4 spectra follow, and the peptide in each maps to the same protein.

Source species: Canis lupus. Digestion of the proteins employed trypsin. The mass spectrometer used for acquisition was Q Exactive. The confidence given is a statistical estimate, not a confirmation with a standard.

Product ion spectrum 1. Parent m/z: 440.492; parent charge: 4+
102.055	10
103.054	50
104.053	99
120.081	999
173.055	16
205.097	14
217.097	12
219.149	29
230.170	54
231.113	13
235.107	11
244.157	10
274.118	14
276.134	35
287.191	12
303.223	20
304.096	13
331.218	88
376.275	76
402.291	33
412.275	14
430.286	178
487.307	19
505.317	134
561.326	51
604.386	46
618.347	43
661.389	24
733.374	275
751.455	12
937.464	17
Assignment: (+229.16)-TVMGDFGAFVEK(+229.16)
Estimated confidence: secure
Annotation:
102.055 imm(E)
104.053 imm(M)
120.081 imm(F)
173.055 GD internal
205.097 FG internal
230.170 whole tag
244.157 y2-H2O(2+)
276.134 FGA internal
303.223 a1
304.096 MGD internal
331.218 b1
376.275 y1
402.291 a2
412.275 b2-H2O
430.286 b2
487.307 y2-H2O
505.317 y2
561.326 b3
604.386 y3
618.347 b4
733.374 b5
751.455 y4
937.464 b7

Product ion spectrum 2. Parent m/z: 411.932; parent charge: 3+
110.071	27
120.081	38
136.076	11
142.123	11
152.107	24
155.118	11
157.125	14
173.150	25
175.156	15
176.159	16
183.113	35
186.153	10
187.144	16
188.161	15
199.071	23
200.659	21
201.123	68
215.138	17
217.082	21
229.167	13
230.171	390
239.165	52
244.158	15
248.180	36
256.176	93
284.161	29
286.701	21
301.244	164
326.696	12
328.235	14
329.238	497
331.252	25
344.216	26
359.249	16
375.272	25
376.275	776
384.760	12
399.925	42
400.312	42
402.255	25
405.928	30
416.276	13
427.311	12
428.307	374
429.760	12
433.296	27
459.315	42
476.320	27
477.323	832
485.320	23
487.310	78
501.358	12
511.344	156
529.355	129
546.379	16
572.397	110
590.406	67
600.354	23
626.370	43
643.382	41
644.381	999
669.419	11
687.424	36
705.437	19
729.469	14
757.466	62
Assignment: (+229.16)-VVTDLTK(+229.16)
Estimated confidence: secure
Annotation:
183.113 VT-H2O internal
187.144 LT-CO internal
199.071 TD-H2O internal
201.123 VT internal
215.138 LT internal
217.082 TD internal
230.171 whole tag
239.165 y2(2+)
286.701 y3-H2O(2+)
301.244 a1
329.238 b1
344.216 y4-H2O(2+)
359.249 y1-NH3
376.275 y1
400.312 a2
405.928 parent-H2O(3+)
428.307 b2
459.315 y2-H2O
477.323 y2
501.358 a3
511.344 b3-H2O
529.355 b3
572.397 y3-H2O
590.406 y3
626.370 b4-H2O
644.381 b4
687.424 y4-H2O
705.437 y4
729.469 a5
757.466 b5

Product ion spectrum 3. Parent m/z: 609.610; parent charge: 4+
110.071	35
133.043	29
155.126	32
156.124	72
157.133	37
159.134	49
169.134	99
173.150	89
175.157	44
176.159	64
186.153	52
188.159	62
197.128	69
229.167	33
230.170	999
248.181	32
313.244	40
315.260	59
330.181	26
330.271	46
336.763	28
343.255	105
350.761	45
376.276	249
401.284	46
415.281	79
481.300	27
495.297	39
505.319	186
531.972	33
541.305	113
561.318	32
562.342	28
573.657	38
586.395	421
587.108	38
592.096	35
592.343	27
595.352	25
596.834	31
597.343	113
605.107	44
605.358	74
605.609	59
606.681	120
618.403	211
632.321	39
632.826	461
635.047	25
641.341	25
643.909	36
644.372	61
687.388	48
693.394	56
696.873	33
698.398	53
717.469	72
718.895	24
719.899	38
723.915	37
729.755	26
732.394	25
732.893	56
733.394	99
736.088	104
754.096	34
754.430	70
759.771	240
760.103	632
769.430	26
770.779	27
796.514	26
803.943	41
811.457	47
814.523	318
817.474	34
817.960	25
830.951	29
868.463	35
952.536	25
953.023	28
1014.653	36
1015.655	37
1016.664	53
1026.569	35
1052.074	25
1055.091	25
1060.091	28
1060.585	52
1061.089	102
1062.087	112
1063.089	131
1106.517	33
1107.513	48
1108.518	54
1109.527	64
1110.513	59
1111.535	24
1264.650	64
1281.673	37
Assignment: (+229.16)-LK(+229.16)EC(+57.02)C(+57.02)DK(+229.16)PVLEK(+229.16)
Estimated confidence: secure
Annotation:
133.043 imm(C(cam))
230.170 whole tag
315.260 a1
343.255 b1
350.761 b2(2+)
376.276 y1
415.281 b3(2+)
495.297 b4(2+)
505.319 y2
541.305 b7(3+)
573.657 b8(3+)
586.395 y6(2+)
605.107 parent-H2O(4+)
605.358 parent-NH3(4+)
605.609 parent-NH3(4+) iso1
606.681 b9(3+)
618.403 y3
632.826 b6(2+)
643.909 y7(2+)
644.372 b10(3+)
687.388 b11(3+)
698.398 y11(3+)
717.469 y4
796.514 y5-H2O
803.943 y9(2+)
811.457 b7(2+)
814.523 y5
868.463 y10(2+)
1264.650 b6

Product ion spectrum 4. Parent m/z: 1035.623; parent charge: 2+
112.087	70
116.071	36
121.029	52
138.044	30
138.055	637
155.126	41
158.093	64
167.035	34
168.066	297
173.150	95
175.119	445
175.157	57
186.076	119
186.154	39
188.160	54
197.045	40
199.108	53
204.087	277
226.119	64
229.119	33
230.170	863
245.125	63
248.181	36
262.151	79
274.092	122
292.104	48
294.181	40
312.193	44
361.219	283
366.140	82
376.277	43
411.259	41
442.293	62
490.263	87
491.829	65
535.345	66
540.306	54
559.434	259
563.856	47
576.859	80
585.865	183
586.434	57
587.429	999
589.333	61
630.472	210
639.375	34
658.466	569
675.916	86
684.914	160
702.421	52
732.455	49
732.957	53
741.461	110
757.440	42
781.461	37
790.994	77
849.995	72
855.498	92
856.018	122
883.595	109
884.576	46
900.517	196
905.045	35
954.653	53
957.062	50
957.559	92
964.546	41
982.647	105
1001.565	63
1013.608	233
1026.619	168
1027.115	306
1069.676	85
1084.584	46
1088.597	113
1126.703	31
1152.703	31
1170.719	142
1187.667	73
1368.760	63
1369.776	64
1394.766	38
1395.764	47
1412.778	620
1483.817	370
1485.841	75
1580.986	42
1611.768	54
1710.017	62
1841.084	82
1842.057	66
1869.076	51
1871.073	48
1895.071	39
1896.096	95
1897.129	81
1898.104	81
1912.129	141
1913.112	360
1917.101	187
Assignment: (+229.16)-K(+229.16)APQVSTPTLVEVSR
Estimated confidence: secure
Annotation:
112.087 imm(R-NH3)
158.093 y1-NH3
175.119 y1
199.108 TP internal
226.119 PQ internal
229.119 VE internal
230.170 whole tag
245.125 y2-NH3
262.151 y2
294.181 PTL-H2O internal
312.193 PTL internal
361.219 y3
411.259 PTLV internal
490.263 y4
540.306 PTLVE internal
559.434 a1
576.859 b7-H2O(2+)
585.865 b7(2+)
587.429 b1
589.333 y5
630.472 a2
639.375 PTLVEV internal
658.466 b2
675.916 b9-H2O(2+)
684.914 b9(2+)
702.421 y6
732.455 b10-H2O(2+)
732.957 b10-H2O(2+) iso1
741.461 b10(2+)
790.994 b11(2+)
900.517 y8
905.045 b13(2+)
954.653 a5
982.647 b5
1001.565 y9
1026.619 parent-H2O(2+)
1027.115 parent-NH3(2+)
1069.676 b6
1088.597 y10
1152.703 b7-H2O
1170.719 b7
1187.667 y11
1394.766 y13-H2O
1395.764 y13-NH3
1412.778 y13
1483.817 y14
1580.986 b11
1710.017 b12

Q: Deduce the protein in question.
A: Albumin (ALB, P49822).

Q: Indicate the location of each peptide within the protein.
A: VVTDLTK (258-264), LKECCDKPVLEK (299-310), KAPQVSTPTLVEVSR (438-452), TVMGDFGAFVEK (570-581).

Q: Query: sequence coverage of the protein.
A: The sequence coverage is 46 of 608 residues, equal to 8%.